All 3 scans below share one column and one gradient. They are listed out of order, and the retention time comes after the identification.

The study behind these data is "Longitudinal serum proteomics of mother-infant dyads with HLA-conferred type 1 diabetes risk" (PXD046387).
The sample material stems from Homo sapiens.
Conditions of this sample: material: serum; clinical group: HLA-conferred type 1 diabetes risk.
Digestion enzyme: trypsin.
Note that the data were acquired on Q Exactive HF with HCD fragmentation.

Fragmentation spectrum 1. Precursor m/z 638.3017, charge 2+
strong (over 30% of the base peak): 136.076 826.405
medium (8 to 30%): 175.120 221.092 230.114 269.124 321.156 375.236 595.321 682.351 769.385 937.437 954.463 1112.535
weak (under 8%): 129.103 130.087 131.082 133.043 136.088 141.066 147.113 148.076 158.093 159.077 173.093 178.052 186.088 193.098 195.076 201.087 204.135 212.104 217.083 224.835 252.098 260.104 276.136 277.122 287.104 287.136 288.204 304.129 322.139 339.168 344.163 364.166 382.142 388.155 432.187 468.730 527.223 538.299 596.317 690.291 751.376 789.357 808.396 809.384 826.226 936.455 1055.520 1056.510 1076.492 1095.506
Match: YGTQGSSGYSLR
Reliability: 99%
Fragment annotation: 131.082: int. GT-CO | 136.076: Y immonium | 141.066: int. GT-H2O | 158.093: y1-NH3 | 159.077: int. GT | 175.120: y1 | 186.088: int. QG | 193.098: a2 | 212.104: int. TQ-H2O | 221.092: b2 | 230.114: int. TQ | 269.124: int. GTQ-H2O | 287.136: int. GTQ | 288.204: y2 | 304.129: b3-H2O | 322.139: b3 | 375.236: y3 | 432.187: b4-H2O | 468.730: y9-H2O^2+ | 538.299: y4 | 595.321: y5 | 682.351: y6 | 751.376: y7-H2O | 769.385: y7 | 808.396: y8-H2O | 809.384: y8-NH3 | 826.405: y8 | 936.455: y9-H2O | 937.437: y9-NH3 | 954.463: y9 | 1055.520: y10 | 1095.506: y11-NH3 | 1112.535: y11
RT (min): 15.7

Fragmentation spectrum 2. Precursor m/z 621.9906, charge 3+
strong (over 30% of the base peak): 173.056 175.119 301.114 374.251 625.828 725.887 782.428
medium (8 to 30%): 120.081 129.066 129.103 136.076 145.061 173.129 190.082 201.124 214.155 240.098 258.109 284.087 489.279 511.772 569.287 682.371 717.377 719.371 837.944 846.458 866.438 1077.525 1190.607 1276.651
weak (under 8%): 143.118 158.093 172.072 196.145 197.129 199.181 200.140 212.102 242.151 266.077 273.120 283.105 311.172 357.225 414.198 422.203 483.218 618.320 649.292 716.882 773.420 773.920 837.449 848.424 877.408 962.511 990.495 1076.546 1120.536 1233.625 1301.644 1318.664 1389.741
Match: (+43.01)-EQLSLLDRFTEDAKR
Reliability: 90%
Fragment annotation: 120.081: F immonium | 145.061: a1 | 158.093: y1-NH3 | 173.056: b1 | 173.129: int. LS-CO | 175.119: y1 | 200.140: int. AK | 201.124: int. LS | 214.155: int. QL-CO | 242.151: int. QL | 273.120: a2 | 283.105: b2-H2O | 284.087: b2-NH3 | 301.114: b2 | 357.225: y3-NH3 | 374.251: y3 | 414.198: b3 | 483.218: b4-H2O | 489.279: y4 | 511.772: y8^2+ | 569.287: y9^2+ | 618.320: y5 | 625.828: y10^2+ | 682.371: y11^2+ | 716.882: y12-H2O^2+ | 717.377: y12-NH3^2+ | 719.371: y6 | 725.887: y12^2+ | 773.420: y13-H2O^2+ | 773.920: y13-NH3^2+ | 782.428: y13^2+ | 837.449: y14-H2O^2+ | 837.944: y14-NH3^2+ | 846.458: y14^2+ | 848.424: y7-H2O | 866.438: y7 | 1120.536: y9-NH3 | 1233.625: y10-NH3
RT (min): 33.5

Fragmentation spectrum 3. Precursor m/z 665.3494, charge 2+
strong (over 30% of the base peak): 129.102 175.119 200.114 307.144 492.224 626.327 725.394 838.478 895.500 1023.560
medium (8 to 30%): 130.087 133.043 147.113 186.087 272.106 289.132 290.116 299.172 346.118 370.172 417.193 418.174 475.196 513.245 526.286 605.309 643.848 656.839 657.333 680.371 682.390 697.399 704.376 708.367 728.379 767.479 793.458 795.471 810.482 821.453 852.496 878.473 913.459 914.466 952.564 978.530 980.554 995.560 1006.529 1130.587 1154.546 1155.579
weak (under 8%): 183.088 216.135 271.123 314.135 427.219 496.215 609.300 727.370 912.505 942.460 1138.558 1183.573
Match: (+43.01)-RPSEIVIGQC(+57.02)K
Reliability: 90%
Fragment annotation: 129.102: y1-H2O | 130.087: y1-NH3 | 133.043: C(cam) immonium | 147.113: y1 | 186.087: int. GQ | 200.114: b1 | 289.132: y2-H2O | 290.116: y2-NH3 | 299.172: int. IGQ | 307.144: y2 | 314.135: int. PSE | 346.118: int. GQC(+57.02) | 417.193: y3-H2O | 418.174: y3-NH3 | 427.219: int. PSEI | 475.196: y4-NH3 | 492.224: y4 | 496.215: b4-NH3 | 513.245: b4 | 526.286: int. PSEIV | 605.309: y5 | 609.300: b5-NH3 | 626.327: b5 | 656.839: prec-NH3^2+ | 697.399: a6 | 704.376: y6 | 708.367: b6-NH3 | 725.394: b6 | 810.482: a7 | 821.453: b7-NH3 | 838.478: b7 | 878.473: b8-NH3 | 895.500: b8 | 995.560: a9 | 1006.529: b9-NH3 | 1023.560: b9 | 1130.587: y10
RT (min): 22.2